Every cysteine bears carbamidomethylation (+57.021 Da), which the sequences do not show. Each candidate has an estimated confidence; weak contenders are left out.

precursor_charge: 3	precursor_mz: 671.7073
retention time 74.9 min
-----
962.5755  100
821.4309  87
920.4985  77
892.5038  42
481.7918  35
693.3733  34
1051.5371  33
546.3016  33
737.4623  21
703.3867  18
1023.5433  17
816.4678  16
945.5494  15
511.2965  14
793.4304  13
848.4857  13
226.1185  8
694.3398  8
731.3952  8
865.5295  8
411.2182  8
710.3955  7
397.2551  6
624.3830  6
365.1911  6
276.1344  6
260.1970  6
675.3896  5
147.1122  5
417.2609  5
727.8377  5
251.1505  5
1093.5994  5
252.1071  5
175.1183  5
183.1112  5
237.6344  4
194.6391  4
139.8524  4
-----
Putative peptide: RIFEFQVMPQLLNHLK
Estimated probability: 99%
Alternative assignments: -
Mods: none
Formula: C94H149N25O22S
Monoisotopic mass: 2012.1030 Da
Error: -1.4 ppm
Explained intensity: 88%
Backbone bonds with an ion: 13 of 15
Order not shown by the fragments: R1-F3
Peak identities: 147.1122 [y_1+] | 226.1185 [internal PQ] | 251.1505 [internal HL] | 252.1071 [internal NH] | 260.1970 [y_2+] | 276.1344 [internal FQ] | 365.1911 [internal LNH] | 397.2551 [y_3+] | 411.2182 [b_6++] | 417.2609 [b_3+] | 481.7918 [y_8++] | 511.2965 [y_4+] | 546.3016 [b_4+] | 624.3830 [y_5+] | 693.3733 [b_5+] | 703.3867 [internal PQLLNH] | 737.4623 [y_6+] | 793.4304 [a_6+] | 821.4309 [b_6+] | 865.5295 [y_7+] | 892.5038 [a_7+] | 920.4985 [b_7+] | 945.5494 [y_8-NH3+] | 962.5755 [y_8+] | 1023.5433 [a_8+] | 1051.5371 [b_8+]

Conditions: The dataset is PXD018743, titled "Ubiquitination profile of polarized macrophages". Derived from Mus musculus. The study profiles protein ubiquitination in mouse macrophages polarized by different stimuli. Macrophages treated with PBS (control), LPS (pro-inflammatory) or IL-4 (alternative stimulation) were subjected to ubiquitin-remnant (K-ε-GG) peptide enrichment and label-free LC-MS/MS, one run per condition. Sample conditions: material: macrophages; treatment: lipopolysaccharide; extract: K-ε-GG ubiquitin remnant peptide enrichment. Digestion protease: trypsin. The instrument was Q Exactive, and the fragmentation method was HCD.